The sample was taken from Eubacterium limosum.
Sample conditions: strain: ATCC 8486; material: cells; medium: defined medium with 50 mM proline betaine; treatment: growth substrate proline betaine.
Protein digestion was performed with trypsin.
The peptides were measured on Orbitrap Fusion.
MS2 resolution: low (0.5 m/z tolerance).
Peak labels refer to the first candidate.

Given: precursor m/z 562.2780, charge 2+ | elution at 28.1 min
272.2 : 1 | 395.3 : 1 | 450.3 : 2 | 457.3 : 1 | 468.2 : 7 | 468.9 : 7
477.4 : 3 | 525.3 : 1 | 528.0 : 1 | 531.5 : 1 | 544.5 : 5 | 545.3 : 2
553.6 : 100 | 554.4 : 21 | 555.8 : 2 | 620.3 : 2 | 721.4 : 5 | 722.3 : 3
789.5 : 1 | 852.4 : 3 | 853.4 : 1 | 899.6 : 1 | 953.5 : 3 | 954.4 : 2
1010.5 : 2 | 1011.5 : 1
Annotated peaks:
272.2  b3
457.3  y3
468.2  y7-H2O++
477.4  y7++
553.6  prec-H2O++
620.3  y4
721.4  y5
722.3  y5 M+1
852.4  y6
853.4  y6 M+1
953.5  y7
954.4  y7 M+1
Candidates, best first:
1. LGTMTYYFK - almost certain, 99%
PTMs: none
Chemical formula: C54H78N10O14S
Explained intensity: 73%
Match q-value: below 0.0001
Source protein: Helix-turn-helix domain containing protein (B2M23_20245, A0AAC9W5E8)
Residues: 45-53
Taxon: Eubacterium limosum
Neutral mass: 1122.541 Da
Residues whose order the peaks leave open: L1-G2, Y7-K9